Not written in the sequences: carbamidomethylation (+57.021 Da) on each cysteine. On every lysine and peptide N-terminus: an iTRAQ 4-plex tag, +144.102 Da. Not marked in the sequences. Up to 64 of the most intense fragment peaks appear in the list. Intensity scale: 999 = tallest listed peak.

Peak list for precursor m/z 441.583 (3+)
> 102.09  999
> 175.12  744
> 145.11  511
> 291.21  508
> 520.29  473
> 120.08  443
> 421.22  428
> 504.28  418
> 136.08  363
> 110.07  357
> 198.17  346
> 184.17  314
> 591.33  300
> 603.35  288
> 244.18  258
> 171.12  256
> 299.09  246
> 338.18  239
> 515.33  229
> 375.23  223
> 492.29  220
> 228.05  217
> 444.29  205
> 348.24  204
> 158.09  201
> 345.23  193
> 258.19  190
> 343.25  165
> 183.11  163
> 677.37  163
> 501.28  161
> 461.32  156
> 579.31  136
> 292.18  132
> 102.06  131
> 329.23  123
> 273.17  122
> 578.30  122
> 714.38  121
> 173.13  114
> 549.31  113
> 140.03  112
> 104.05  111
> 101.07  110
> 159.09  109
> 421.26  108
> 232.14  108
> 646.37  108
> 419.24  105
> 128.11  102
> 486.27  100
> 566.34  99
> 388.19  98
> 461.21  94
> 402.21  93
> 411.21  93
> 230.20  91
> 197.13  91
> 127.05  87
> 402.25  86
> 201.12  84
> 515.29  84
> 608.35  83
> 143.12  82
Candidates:
  IYAGQMAVLGR [99%]
PTMs: only the fixed ones; Monoisotopic mass: 1321.7298 Da; Bond coverage: 10 of 10; Protein match: NADPH-dependent 3-demethoxyubiquinone 3-hydroxylase, mitochondrial (Coq7, P97478); Protein's organism: Mus musculus; Order taken from the database: none
Peak annotations:
y1	175.12
whole tag	145.11
imm. Y	136.08
y5	515.33
b3	492.29
y4	444.29
y1-17	158.09
y3	345.23
b1	258.19
b5	677.37
b4	549.31
imm. M	104.05
imm. Q	101.07
b2	421.26
y2	232.14
y6	646.37
a1	230.20

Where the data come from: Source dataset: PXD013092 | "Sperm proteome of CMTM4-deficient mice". Sample: Mus musculus. Conditions of this sample: material: sperm; itraq mix: Cmtm4 knockout and wild type. Proteins were cut into peptides with trypsin. The instrument in this experiment was Q Exactive.